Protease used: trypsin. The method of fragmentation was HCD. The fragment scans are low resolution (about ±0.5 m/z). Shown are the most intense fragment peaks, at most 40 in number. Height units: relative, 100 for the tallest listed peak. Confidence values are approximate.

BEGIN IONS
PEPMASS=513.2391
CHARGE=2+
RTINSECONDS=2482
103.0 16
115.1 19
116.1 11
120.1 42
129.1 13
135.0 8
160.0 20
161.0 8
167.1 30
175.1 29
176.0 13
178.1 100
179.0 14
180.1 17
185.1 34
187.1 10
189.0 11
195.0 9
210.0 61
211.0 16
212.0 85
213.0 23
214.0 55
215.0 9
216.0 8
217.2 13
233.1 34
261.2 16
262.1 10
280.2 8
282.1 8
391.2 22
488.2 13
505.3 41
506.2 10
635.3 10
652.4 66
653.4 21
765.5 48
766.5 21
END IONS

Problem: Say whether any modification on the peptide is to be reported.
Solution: No, nothing to report.

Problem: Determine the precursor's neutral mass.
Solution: Neutral mass = 2 × (m/z − 1.00728) = 1024.464 Da.

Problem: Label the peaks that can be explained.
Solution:
  175.1 y1
  391.2 y3
  505.3 y4
  652.4 y5
  765.5 y6
  261.2 b2
  635.3 b5
  233.1 a2
  120.1 imm(F)
  506.2 y4 M+1
  653.4 y5 M+1
  766.5 y6 M+1

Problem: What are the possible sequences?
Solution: EMIFNSER (0.99)

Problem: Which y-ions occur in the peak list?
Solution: y1, y3, y4, y5 and y6.

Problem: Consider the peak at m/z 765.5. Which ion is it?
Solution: The m/z 765.5 peak is y6, meaning the last 6 residues (IFNSER), charge 1+.